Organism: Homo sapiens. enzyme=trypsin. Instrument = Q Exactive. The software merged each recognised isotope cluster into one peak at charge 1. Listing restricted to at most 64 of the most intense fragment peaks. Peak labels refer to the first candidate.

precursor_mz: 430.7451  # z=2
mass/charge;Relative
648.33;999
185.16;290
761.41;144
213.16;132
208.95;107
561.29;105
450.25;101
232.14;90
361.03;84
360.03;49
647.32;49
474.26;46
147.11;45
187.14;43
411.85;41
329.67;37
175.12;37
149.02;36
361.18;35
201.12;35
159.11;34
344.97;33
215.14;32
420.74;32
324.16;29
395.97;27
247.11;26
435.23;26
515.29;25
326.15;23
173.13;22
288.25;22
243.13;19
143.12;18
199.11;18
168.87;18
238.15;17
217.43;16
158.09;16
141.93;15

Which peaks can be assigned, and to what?
y1-NH3+ = 158.09, LS-CO internal = 173.13, y1+ = 175.12, a2+ = 185.16, LS internal = 201.12, b2+ = 213.16, IE-CO internal = 215.14, y2+ = 232.14, IE internal = 243.13, y3+ = 361.18, y4+ = 474.26, y5+ = 561.29, y6+ = 648.33, y7+ = 761.41

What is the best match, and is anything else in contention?
1. VLSSIEGR 99%